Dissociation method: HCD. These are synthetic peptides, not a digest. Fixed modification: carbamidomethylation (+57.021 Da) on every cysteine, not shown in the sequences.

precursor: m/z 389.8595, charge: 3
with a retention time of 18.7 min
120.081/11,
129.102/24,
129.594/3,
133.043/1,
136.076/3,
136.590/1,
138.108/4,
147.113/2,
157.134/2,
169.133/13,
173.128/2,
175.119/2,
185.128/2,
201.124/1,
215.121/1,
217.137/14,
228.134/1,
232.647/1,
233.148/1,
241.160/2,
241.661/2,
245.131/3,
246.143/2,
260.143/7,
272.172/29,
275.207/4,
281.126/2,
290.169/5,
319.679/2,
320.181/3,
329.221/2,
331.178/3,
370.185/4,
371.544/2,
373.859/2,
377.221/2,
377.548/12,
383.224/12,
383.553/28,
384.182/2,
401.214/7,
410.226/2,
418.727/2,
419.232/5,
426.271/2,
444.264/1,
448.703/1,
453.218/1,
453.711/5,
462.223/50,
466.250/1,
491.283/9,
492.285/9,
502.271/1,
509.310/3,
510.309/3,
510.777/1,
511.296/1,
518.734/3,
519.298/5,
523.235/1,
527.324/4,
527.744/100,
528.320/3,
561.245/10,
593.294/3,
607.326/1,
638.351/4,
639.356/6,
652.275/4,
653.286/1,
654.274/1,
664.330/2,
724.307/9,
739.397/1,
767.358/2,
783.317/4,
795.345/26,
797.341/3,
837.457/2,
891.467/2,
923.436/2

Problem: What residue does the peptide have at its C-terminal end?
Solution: The residue is arginine (R).

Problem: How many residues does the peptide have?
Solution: Length: 9 residues.

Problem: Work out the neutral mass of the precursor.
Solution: Mass (neutral) 1166.557 Da, computed as (m/z − 1.00728) × 3.

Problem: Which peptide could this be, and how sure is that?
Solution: LMKAYCEPR - secure

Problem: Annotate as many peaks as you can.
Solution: 133.043 imm C(cam) | 136.076 imm Y | 136.590 y2++ | 175.119 y1 | 217.137 a2 | 245.131 b2 | 260.143 internal MK | 272.172 y2 | 281.126 y4++ | 331.178 internal MKA | 384.182 b6++ | 401.214 y3 | 444.264 b4 | 448.703 b7++ | 453.218 y7-H2O++ | 453.711 y7-NH3++ | 462.223 y7++ | 518.734 y8-H2O++ | 523.235 internal KAYC | 527.744 y8++ | 561.245 y4 | 607.326 b5 | 724.307 y5 | 767.358 b6 | 795.345 y6 | 923.436 y7

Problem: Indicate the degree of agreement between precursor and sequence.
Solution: Computed m/z 389.8598, giving -0.8 ppm error.